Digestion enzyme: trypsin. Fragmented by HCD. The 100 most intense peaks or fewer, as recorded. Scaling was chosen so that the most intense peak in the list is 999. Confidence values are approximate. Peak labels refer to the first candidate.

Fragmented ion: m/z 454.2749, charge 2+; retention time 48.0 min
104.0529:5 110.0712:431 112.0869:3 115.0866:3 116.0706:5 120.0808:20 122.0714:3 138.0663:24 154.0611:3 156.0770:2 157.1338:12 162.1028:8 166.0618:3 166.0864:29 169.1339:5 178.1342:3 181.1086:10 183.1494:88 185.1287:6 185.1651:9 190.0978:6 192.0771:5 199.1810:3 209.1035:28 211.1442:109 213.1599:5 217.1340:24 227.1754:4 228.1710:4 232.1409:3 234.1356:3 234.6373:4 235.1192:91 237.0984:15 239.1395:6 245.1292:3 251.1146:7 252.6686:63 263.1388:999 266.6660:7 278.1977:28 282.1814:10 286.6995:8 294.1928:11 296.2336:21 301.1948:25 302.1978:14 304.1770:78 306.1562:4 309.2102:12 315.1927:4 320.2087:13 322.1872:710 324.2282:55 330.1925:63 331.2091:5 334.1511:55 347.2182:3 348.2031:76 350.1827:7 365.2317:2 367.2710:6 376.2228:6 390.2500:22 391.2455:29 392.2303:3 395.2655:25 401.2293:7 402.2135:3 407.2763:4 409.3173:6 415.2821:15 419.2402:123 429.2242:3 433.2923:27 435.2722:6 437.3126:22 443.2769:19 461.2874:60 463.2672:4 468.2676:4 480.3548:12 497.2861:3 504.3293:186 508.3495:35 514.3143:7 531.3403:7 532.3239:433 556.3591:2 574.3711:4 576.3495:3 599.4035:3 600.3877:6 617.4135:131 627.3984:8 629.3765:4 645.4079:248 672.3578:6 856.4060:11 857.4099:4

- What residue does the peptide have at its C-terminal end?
  The residue is phenylalanine (F).

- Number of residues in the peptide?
  Residues: 8.

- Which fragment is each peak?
  166.0864 y1 +F | 263.1388 y2 +P | 376.2228 y3 +I | 185.1287 b2 +LA | 322.1872 b3 +H | 419.2402 b4 +P | 532.3239 b5 +I | 266.6660 b5²⁺ | 645.4079 b6 +I | 245.1292 y2-H2O | 304.1770 b3-H2O | 401.2293 b4-H2O | 514.3143 b5-H2O | 627.3984 b6-H2O | 157.1338 a2 | 294.1928 a3 | 391.2455 a4 | 504.3293 a5 | 617.4135 a6 | 181.1086 AH-CO internal | 183.1494 PI-CO internal | 199.1810 II-CO internal | 209.1035 AH internal | 211.1442 PI internal | 227.1754 II internal | 235.1192 HP internal | 306.1562 AHP internal | 324.2282 PII internal | 348.2031 HPI internal | 461.2874 HPII internal | 110.0712 immonium H | 120.0808 immonium F

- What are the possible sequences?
  1. LAHPIIPF (confidence 98%)

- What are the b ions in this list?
  b2, b3, b4, b5 and b6.

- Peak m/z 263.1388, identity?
  m/z: 263.1388 | Ion: y2 | Description: the last 2 residues (PF), charge 1+